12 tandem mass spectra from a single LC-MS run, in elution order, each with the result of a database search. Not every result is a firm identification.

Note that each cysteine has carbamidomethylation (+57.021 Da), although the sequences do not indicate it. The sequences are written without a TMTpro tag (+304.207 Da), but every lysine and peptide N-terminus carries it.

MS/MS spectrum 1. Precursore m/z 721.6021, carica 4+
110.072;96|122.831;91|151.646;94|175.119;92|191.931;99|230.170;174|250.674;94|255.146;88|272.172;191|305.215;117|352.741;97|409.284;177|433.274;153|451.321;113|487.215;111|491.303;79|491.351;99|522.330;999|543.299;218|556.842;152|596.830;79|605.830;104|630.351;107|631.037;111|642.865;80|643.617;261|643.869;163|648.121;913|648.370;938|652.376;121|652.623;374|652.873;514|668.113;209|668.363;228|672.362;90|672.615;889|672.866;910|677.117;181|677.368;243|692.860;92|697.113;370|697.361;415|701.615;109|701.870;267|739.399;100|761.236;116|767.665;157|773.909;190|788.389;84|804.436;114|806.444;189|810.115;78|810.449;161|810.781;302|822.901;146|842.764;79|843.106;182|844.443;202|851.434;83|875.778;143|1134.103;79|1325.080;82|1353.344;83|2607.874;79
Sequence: QQSS(ph)S(ph)SKGDS(ph)PELKPR [long shot, 35%]; alternatively QQSSS(ph)S(ph)KGDS(ph)PELKPR [long shot, 35%]; alternatively QQSS(ph)SS(ph)KGDS(ph)PELKPR [long shot, 15%]; alternatively QQS(ph)S(ph)SSKGDS(ph)PELKPR [long shot, 5%]
Explained peaks for the leading candidate: 175.119 -> y1; 255.146 -> y2-17; 272.172 -> y2; 305.215 -> cleaved tag; 352.741 -> y3(2+); 409.284 -> y4(2+); 433.274 -> b1; 522.330 -> y6(2+); 556.842 -> y7-98(2+); 596.830 -> y7-18(2+); 605.830 -> y7(2+); 630.351 -> b3-18; 642.865 -> y9-98(2+); 648.370 -> b3; 697.113 -> precursor-98(4+); 697.361 -> precursor-98(4+) iso1; 788.389 -> b9-98(2+)

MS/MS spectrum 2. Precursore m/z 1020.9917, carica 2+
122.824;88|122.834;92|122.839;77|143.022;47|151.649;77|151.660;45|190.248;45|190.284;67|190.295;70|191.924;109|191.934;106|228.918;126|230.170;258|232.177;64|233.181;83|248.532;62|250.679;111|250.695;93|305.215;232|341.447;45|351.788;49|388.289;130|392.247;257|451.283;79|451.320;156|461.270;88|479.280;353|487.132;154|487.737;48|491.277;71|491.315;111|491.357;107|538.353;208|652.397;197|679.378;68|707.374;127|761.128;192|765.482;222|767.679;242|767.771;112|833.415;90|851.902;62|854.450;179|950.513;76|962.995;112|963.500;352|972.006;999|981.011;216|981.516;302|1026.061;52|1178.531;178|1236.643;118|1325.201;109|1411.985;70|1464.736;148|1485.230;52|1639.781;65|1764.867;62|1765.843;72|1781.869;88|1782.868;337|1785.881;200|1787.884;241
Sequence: SSPMGS(ph)TEDLNSK [likely, 80%]; alternatively SSPMGST(ph)EDLNSK [long shot, 20%]
Explained peaks for the leading candidate: 305.215 -> cleaved tag; 392.247 -> b1; 451.283 -> a2; 451.320 -> y1; 461.270 -> b2-18; 479.280 -> b2; 538.353 -> y2; 652.397 -> y3; 679.378 -> a4; 707.374 -> b4; 765.482 -> y4; 833.415 -> b6-98; 972.006 -> precursor-98(2+); 1178.531 -> b9-98; 1236.643 -> y9-98; 1464.736 -> y11-98

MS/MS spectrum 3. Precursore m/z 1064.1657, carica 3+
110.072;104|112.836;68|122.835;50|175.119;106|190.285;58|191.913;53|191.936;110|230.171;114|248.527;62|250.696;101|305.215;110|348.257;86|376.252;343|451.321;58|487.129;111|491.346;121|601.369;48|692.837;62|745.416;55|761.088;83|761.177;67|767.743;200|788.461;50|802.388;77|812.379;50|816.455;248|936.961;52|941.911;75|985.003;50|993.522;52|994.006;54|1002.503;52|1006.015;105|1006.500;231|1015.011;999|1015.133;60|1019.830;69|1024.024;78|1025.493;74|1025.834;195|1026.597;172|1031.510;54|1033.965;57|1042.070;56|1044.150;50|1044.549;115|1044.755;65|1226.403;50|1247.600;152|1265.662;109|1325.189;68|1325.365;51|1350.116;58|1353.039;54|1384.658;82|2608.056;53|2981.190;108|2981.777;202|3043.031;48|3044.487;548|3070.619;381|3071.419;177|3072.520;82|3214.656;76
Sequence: APQSGAPLPS(ph)SGN(deam)EQHSSASIFEHVDR [toss-up, 40%]; alternatively APQSGAPLPS(ph)SGNEQ(deam)HSSASIFEHVDR [long shot, 20%]; alternatively APQSGAPLPS(ph)SGNEQHSSASIFEHVDR picked at isotope +1 [long shot, 15%]; alternatively APQSGAPLPSS(ph)GNEQHSSASIFEHVDR picked at isotope +1 [long shot, 15%]
Explained peaks for the leading candidate: 110.072 -> imm. H; 175.119 -> y1; 305.215 -> cleaved tag; 348.257 -> a1; 376.252 -> b1; 601.369 -> b3; 692.837 -> y12(2+); 745.416 -> b5; 788.461 -> a6; 802.388 -> y6; 812.379 -> y14-18(2+); 816.455 -> b6; 941.911 -> y17-18(2+); 1002.503 -> y8; 1026.597 -> b8; 1031.510 -> precursor-98(3+); 1033.965 -> y19-98(2+); 1247.600 -> y11; 1384.658 -> y12

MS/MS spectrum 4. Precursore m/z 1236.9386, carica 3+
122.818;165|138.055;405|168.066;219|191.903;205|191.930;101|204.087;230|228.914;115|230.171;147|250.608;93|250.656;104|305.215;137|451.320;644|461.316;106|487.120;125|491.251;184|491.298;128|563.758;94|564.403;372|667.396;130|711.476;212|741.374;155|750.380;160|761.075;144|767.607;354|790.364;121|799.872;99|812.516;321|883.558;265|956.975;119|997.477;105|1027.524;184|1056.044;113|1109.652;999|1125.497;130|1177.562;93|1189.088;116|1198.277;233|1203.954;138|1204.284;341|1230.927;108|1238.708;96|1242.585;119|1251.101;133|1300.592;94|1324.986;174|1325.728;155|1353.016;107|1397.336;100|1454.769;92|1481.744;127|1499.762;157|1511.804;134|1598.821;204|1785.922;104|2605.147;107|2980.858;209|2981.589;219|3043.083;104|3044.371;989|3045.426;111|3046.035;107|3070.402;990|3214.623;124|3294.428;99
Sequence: RHS(ph)STGDSVGGATPATGSVSGESEPEATFLK picked at isotope +1 [toss-up, 50%]; alternatively RHSSTGDSVGGAT(ph)PATGSVSGESEPEATFLK picked at isotope +1 [long shot, 20%]; alternatively RHSS(ph)TGDSVGGATPATGSVSGESEPEATFLK picked at isotope +1 [long shot, 15%]; alternatively RHSST(ph)GDSVGGATPATGSVSGESEPEATFLK picked at isotope +1 [long shot, 10%]
Explained peaks for the leading candidate: 305.215 -> cleaved tag; 451.320 -> y1; 461.316 -> b1; 564.403 -> y2; 667.396 -> b3-98; 711.476 -> y3; 750.380 -> b13-98(2+); 790.364 -> b13-18(2+); 812.516 -> y4; 883.558 -> y5; 956.975 -> b18-98(2+); 1027.524 -> b7-98; 1056.044 -> y18(2+); 1109.652 -> y7; 1125.497 -> b7; 1203.954 -> precursor-98(3+); 1204.284 -> precursor-98(3+) iso1; 1230.927 -> precursor-17(3+); 1238.708 -> y8; 1251.101 -> b24-98(2+); 1325.728 -> y9; 1454.769 -> y10; 1499.762 -> b13-98; 1511.804 -> y11; 1598.821 -> y12

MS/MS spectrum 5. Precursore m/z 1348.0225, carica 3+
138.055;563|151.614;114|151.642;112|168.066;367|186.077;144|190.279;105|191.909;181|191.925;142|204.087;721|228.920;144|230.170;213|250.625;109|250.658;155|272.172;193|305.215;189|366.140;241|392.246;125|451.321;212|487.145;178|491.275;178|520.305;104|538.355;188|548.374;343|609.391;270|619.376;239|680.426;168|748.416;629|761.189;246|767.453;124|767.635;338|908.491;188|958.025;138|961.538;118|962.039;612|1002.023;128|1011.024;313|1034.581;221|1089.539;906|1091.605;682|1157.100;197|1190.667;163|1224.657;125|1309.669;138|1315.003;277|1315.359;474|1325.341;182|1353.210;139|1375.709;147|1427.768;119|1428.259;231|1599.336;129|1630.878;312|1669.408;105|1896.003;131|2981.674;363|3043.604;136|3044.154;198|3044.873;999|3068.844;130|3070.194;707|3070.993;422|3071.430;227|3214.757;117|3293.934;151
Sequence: SQVEPEDPKS(ph)QVGPEDPQSQVGPEQAASK picked at isotope +1 [near certain, 98%]
Explained peaks: 305.215 -> cleaved tag; 392.246 -> b1; 451.321 -> y1; 520.305 -> b2; 538.355 -> y2; 609.391 -> y3; 619.376 -> b3; 680.426 -> y4; 748.416 -> b4; 908.491 -> b11-98(2+); 958.025 -> b12-98(2+); 1034.581 -> y7; 1089.539 -> b7; 1091.605 -> y8; 1157.100 -> b16-98(2+); 1190.667 -> y9; 1427.768 -> y22-98(2+); 1428.259 -> y22-98(2+) iso1; 1630.878 -> y13

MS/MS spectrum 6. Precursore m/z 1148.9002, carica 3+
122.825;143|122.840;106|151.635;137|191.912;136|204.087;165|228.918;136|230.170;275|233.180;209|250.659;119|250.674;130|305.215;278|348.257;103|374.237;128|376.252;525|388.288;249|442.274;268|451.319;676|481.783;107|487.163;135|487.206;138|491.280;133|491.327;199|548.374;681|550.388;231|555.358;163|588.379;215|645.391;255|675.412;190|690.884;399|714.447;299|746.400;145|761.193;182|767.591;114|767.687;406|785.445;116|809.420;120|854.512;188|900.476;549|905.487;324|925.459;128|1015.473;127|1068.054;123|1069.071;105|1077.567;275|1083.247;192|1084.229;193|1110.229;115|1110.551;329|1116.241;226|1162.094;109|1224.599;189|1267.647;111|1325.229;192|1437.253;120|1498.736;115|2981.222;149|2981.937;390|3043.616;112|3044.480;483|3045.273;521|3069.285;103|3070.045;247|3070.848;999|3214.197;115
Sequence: APASDSKDPSASSPLDSTAAS(ph)PS(ph)PK picked at isotope +1 [very likely, 85%]
Explained peaks: 305.215 -> cleaved tag; 348.257 -> a1; 376.252 -> b1; 451.319 -> y1; 548.374 -> y2; 645.391 -> internal-KDP; 690.884 -> b8(2+); 714.447 -> y4-98; 746.400 -> b5; 905.487 -> b13(2+); 1068.054 -> b16(2+); 1162.094 -> b18(2+); 1267.647 -> b21-98(2+)

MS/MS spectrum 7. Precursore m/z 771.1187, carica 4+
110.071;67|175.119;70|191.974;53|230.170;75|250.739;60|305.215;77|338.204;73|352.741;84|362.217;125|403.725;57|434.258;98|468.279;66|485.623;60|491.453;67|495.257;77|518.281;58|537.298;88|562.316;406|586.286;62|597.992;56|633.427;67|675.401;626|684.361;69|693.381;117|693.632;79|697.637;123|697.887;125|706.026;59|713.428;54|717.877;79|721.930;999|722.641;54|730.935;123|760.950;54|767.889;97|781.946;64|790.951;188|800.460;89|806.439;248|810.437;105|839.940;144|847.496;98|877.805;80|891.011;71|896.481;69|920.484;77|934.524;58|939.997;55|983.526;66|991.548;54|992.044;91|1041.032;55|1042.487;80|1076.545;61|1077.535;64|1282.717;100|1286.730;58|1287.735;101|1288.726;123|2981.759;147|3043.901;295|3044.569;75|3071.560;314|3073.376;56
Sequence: EQLMNS(ph)SLGSGTAS(ph)LRS(ph)NPKR [toss-up, 55%]; alternatively EQLMNSSLGS(ph)GTAS(ph)LRS(ph)NPKR [long shot, 10%]; alternatively EQLMNSS(ph)LGSGTAS(ph)LRS(ph)NPKR [long shot, 10%]; alternatively EQLMNSSLGSGT(ph)AS(ph)LRS(ph)NPKR [long shot, 5%]
Explained peaks for the leading candidate: 175.119 -> y1; 305.215 -> cleaved tag; 352.741 -> y3(2+); 434.258 -> b1; 562.316 -> b2; 675.401 -> b3; 697.887 -> y9-98(2+); 806.439 -> b4; 920.484 -> b5; 1076.545 -> b7-98

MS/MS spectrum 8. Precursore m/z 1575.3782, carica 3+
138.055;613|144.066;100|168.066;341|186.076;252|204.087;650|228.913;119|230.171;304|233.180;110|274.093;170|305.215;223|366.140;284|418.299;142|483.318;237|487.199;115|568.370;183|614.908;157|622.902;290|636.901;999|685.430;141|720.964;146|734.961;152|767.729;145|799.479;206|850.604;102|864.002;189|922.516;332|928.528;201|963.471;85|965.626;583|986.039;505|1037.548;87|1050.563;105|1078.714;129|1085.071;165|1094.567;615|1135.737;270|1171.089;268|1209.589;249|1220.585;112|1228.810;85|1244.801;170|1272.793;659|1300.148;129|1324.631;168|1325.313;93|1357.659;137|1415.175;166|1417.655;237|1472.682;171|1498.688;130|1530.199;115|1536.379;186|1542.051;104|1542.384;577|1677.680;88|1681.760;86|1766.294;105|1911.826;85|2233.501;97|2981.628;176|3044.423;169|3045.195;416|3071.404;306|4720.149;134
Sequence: LKDLGHPVEEEDES(ph)GDQ(deam)EDDDDEIDDGDKDQDI picked at isotope +1 [very likely, 90%]
Explained peaks: 305.215 -> cleaved tag; 418.299 -> b1; 483.318 -> b3(2+); 568.370 -> b5(2+); 636.901 -> b6(2+); 685.430 -> b7(2+); 734.961 -> b8(2+); 799.479 -> b9(2+); 850.604 -> b2; 864.002 -> b10(2+); 922.516 -> y5; 928.528 -> b11(2+); 965.626 -> b3; 986.039 -> b12(2+); 1037.548 -> y6; 1050.563 -> b13(2+); 1078.714 -> b4; 1085.071 -> b14-98(2+); 1094.567 -> y7; 1135.737 -> b5; 1171.089 -> b16-98(2+); 1209.589 -> y8; 1244.801 -> a6; 1272.793 -> b6; 1300.148 -> b18-98(2+); 1324.631 -> y9; 1357.659 -> b19-98(2+); 1415.175 -> b20-98(2+); 1472.682 -> b21-98(2+); 1530.199 -> b22-98(2+); 1542.384 -> precursor-98(3+); 1681.760 -> y12; 1766.294 -> b26-98(2+); 1911.826 -> y14

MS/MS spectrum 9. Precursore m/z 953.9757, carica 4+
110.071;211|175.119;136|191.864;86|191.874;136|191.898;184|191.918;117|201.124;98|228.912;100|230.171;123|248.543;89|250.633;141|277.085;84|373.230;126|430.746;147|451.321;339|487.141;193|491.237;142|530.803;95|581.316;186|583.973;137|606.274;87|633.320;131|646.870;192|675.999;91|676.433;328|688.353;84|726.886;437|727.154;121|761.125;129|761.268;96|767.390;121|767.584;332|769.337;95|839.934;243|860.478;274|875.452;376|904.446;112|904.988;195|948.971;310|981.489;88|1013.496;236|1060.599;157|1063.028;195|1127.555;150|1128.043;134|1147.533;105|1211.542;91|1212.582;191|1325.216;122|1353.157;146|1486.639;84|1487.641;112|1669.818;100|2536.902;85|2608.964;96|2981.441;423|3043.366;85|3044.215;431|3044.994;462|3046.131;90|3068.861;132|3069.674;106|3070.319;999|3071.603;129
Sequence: EAPKEECPEAM(ox)EVETSVISIDS(ph)PQK picked at isotope +1 [near certain, 99%]
Explained peaks: 373.230 -> y4-98(2+); 430.746 -> y5-98(2+); 451.321 -> y1; 530.803 -> y7-98(2+); 646.870 -> b6(2+); 676.433 -> y3; 726.886 -> b7(2+); 839.934 -> b9(2+); 860.478 -> y5-98; 875.452 -> b10(2+); 948.971 -> b11(2+); 1013.496 -> b12(2+); 1060.599 -> y7-98; 1063.028 -> b13(2+); 1127.555 -> b14(2+); 1212.582 -> b16-18(2+)

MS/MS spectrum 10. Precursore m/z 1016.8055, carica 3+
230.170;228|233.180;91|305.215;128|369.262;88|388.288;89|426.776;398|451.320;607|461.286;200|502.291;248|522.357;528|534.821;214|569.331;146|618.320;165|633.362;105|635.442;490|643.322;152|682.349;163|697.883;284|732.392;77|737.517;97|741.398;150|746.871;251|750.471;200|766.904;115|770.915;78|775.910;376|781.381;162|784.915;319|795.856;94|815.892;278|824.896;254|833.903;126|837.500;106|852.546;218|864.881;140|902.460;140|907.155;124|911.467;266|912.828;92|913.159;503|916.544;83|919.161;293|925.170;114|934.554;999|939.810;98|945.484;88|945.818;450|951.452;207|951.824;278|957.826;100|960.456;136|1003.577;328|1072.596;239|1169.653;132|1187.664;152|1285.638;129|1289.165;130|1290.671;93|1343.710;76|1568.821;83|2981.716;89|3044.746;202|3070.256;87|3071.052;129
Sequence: unknown

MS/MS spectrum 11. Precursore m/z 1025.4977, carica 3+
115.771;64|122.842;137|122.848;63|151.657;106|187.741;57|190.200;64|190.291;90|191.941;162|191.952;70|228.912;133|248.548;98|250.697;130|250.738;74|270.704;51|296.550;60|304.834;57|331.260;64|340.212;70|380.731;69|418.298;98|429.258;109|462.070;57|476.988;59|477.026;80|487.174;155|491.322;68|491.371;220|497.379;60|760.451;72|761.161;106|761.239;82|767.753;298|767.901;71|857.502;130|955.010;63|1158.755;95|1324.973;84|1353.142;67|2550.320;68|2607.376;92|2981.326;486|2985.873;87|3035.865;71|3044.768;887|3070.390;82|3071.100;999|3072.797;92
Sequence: not identified

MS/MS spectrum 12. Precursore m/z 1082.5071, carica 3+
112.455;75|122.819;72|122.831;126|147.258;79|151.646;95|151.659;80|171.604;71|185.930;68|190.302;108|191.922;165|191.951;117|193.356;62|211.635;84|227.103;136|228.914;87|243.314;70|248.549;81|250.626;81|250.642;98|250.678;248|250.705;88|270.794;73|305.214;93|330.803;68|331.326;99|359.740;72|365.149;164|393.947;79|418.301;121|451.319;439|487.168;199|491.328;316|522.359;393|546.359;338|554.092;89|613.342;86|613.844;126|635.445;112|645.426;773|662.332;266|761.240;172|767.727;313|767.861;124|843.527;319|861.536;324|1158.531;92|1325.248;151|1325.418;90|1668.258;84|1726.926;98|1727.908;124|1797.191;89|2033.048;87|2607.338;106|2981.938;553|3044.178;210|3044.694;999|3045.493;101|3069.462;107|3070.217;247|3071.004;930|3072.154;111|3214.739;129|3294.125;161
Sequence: LQVPTPEEMSNLT(ph)PES(ph)S(ph)PELAK [toss-up, 50%]; alternatively LQVPTPEEMS(ph)NLTPES(ph)S(ph)PELAK [long shot, 20%]; alternatively LQVPT(ph)PEEMSNLTPES(ph)S(ph)PELAK [long shot, 15%]
Explained peaks for the leading candidate: 305.214 -> cleaved tag; 418.301 -> b1; 451.319 -> y1; 522.359 -> y2; 546.359 -> b2; 635.445 -> y3; 645.426 -> b3; 662.332 -> y9-98(2+); 843.527 -> b5; 861.536 -> y5

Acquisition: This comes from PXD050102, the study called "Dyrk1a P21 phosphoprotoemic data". Sample from Mus musculus. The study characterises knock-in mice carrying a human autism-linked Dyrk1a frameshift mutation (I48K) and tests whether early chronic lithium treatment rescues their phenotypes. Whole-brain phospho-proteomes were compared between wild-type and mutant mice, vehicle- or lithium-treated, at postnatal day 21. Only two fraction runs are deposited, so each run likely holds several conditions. Sample conditions: material: whole brain; time: postnatal day 21; extract: phosphopeptide immunoaffinity enrichment. Proteins were cut into peptides with trypsin. MS/MS on Orbitrap Fusion, fragmentation by HCD.